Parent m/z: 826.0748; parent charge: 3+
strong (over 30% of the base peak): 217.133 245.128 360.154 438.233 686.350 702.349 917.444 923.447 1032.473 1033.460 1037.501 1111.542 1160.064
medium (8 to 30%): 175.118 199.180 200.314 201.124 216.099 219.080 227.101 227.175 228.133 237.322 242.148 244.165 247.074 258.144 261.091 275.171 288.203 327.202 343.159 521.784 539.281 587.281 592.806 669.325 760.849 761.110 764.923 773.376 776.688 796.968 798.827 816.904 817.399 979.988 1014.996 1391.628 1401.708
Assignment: ASPFDLNVIKDMLDSQYTYQK, probability 99%
Error: +1.4 ppm
Explained intensity: 44%
Bonds covered: 11 of 20
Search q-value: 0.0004
Source protein: Eukaryotic translation initiation factor 3 subunit H (TRIADDRAFT_37963, B3S1H3)
Location: 96-116
Peak annotations:
  228.133 a3+
  258.144 y2-NH3+
  275.171 y2+
  327.202 internal LNV
  343.159 y5-NH3++
  360.154 internal PFD
  438.233 y3+
  539.281 y4+
  587.281 internal PFDLN
  686.350 internal PFDLNV
  702.349 y5+
  816.904 y13++
  817.399 y13++ isotope
  917.444 y7+
  923.447 y15++
  979.988 y16++
  1032.473 y8+
  1037.501 y17++
  1391.628 y11+

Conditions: This sample is of Trichoplax sp. H2 origin. The proteins were cleaved with trypsin. The mass spectrometer used was Q Exactive, with HCD as the fragmentation method.